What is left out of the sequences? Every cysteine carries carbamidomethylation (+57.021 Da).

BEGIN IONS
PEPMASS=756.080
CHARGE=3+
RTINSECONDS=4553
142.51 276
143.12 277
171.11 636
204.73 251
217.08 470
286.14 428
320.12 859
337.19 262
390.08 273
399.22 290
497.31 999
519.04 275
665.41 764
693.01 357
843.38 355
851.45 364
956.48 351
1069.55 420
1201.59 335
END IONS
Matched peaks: 497.31 is y5; 665.41 is y7 +PA; 171.11 is b2 +LG; 399.22 is b4 +LD; 143.12 is a2; 286.14 is int(GLD)
What it could be:
1) LGLDYVDLYLIHWPAPPVGK | tentative
Measured neutral mass: 2265.218 Da

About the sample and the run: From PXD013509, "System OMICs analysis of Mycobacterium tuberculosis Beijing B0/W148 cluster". Source species: Mycobacterium tuberculosis. Digestion protease: trypsin. Spectra from Q Exactive.